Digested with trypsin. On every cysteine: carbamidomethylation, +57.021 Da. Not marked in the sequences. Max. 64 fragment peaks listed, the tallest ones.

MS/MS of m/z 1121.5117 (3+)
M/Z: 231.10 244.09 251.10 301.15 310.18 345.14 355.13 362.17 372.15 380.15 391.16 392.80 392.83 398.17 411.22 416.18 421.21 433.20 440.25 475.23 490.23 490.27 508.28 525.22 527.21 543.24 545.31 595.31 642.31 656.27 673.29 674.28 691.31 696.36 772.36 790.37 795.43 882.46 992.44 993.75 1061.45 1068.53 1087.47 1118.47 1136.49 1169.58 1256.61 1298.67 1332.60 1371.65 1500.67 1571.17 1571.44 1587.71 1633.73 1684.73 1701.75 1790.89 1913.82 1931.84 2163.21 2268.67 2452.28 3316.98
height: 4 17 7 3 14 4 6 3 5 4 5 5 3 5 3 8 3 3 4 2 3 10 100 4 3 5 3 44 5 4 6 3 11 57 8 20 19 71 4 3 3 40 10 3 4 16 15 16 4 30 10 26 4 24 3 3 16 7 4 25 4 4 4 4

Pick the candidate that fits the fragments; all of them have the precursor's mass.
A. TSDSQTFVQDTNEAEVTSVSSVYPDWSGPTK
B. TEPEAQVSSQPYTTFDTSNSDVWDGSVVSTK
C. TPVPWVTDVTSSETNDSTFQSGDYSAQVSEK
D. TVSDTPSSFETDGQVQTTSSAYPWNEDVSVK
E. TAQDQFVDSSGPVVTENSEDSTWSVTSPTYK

E (TAQDQFVDSSGPVVTENSEDSTWSVTSPTYK).

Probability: 0.99
Peaks accounted for: 231.10: int. TE; 244.09: int. QD; 301.15: b(3); 310.18: y(2); 345.14: int. TEN; 362.17: int. FVD; 372.15: int. QDQ; 391.16: int. DQF; 398.17: b(4)-H2O; 411.22: y(3); 416.18: b(4); 490.23: int. DQFV; 490.27: y(4)-H2O; 508.28: y(4); 527.21: b(5)-NH3; 595.31: y(5); 673.29: b(6)-H2O; 674.28: b(6)-NH3; 691.31: b(6); 696.36: y(6); 772.36: b(7)-H2O; 790.37: b(7); 795.43: y(7); 882.46: y(8); 992.44: b(9); 1061.45: b(10)-H2O; 1068.53: y(9); 1118.47: b(11)-H2O; 1136.49: b(11); 1169.58: y(10); 1256.61: y(11); 1332.60: b(13); 1371.65: y(12); 1500.67: y(13); 1587.71: y(14); 1684.73: y(15)-NH3; 1701.75: y(15); 1913.82: y(17)-H2O; 1931.84: y(17)